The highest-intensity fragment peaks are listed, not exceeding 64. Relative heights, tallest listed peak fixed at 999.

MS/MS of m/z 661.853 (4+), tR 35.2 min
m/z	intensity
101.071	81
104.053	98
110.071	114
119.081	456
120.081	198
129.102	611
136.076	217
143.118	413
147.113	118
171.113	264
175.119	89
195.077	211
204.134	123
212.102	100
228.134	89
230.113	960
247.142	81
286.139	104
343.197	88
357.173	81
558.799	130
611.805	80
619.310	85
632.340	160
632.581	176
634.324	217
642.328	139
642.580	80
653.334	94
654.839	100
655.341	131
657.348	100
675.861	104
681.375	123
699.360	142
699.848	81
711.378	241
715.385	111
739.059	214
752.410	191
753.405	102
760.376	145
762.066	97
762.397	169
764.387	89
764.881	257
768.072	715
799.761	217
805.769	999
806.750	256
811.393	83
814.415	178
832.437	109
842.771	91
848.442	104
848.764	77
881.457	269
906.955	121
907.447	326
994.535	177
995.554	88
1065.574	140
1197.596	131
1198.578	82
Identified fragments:
101.071 → Imm-Q
110.071 → Imm-H
120.081 → Imm-F
129.102 → y1-18
147.113 → y1
204.134 → y2
212.102 → b2-18
230.113 → b2
343.197 → b3
357.173 → internal-QLD
655.341 → b18^3+
657.348 → p-18^4+
681.375 → y6
715.385 → y19^3+
739.059 → y20^3+
752.410 → y7
768.072 → y21^3+
805.769 → y22^3+
814.415 → b22^3+
848.442 → y23^3+
881.457 → y8
994.535 → y9
1065.574 → y10
Assignment: TQISAAHTREQLDKAIEAFCKVGK, probability 99%
Molecular formula: C114H190N34O36S; Monoisotopic mass: 2643.3803 Da; Intensity explained: 49%; Bonds covered: 12 of 23; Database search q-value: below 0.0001; Source protein: 2-amino-3-ketobutyrate coenzyme A ligase (kbl, B2ULD3); Position in protein: 370-393; Observed mass: 2643.383 Da

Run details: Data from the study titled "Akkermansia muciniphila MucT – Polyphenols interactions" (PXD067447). Sample species: Akkermansia muciniphila ATCC BAA-835. Sample details: strain: MucT (ATCC BAA-835); material: cells; medium: basal medium; treatment: vehicle control; time: 21 h. The digestion used trypsin. Instrument: Orbitrap Exploris 480 (fragmentation by HCD).